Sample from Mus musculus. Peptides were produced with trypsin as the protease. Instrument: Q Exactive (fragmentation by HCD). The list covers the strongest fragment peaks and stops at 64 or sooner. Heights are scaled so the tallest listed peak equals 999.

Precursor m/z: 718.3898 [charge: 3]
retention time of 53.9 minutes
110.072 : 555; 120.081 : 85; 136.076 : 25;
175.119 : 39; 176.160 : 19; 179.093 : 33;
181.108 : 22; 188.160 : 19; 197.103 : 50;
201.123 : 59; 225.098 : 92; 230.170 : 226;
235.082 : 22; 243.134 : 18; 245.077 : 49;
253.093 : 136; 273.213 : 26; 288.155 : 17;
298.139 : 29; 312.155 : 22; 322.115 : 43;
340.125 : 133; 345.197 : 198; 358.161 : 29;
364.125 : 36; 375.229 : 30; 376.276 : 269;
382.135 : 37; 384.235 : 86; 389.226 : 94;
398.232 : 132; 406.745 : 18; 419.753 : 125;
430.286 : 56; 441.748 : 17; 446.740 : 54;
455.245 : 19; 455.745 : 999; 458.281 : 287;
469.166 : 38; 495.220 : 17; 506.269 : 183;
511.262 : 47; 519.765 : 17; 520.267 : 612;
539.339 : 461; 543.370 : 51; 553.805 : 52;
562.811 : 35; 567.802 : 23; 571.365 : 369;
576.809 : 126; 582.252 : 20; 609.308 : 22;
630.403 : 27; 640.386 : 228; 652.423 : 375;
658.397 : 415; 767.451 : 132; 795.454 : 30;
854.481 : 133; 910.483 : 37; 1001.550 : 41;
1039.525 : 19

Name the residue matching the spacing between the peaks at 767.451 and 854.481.
A difference of 87.030 is observed; it matches serine (S), residue mass 87.032.

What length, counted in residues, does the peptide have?
The peptide is 14 residues long.

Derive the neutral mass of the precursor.
2152.148 Da, which is the difference m/z − 1.00728 multiplied by 3.

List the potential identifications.
  (+229.16)-DLISHDELFSDIYK(+229.16) (99%)

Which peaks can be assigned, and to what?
{"455.745": "b6++", "520.267": "b7++", "110.072": "Imm-H", "539.339": "y2", "658.397": "b4", "652.423": "y3", "571.365": "b3", "458.281": "b2", "376.276": "y1", "640.386": "b4-H2O", "230.170": "intact tag", "345.197": "b1", "253.093": "int. HD", "854.481": "y5", "340.125": "int. SHD", "767.451": "y4", "398.232": "b5++", "576.809": "b8++", "389.226": "b5-H2O++", "225.098": "int. SH", "120.081": "Imm-F", "201.123": "int. IS", "430.286": "a2", "446.740": "b6-H2O++", "543.370": "a3", "197.103": "int. SH-CO", "245.077": "int. DE", "511.262": "b7-H2O++", "322.115": "int. SHD-H2O", "1001.550": "y6", "469.166": "int. SHDE", "910.483": "b6", "382.135": "int. HDE", "364.125": "int. HDE-H2O", "795.454": "b5", "358.161": "int. DEL", "630.403": "a4", "136.076": "Imm-Y", "567.802": "b8-H2O++", "1039.525": "b7", "243.134": "int. EL", "495.220": "int. HDEL"}

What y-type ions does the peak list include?
y1, y2, y3, y4, y5 and y6.

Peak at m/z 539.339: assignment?
The peak at m/z 539.339 is y2: the last 2 residues (YK), charge 1+.

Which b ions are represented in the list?
b1, b2, b3, b4, b5, b6, b7 and b8.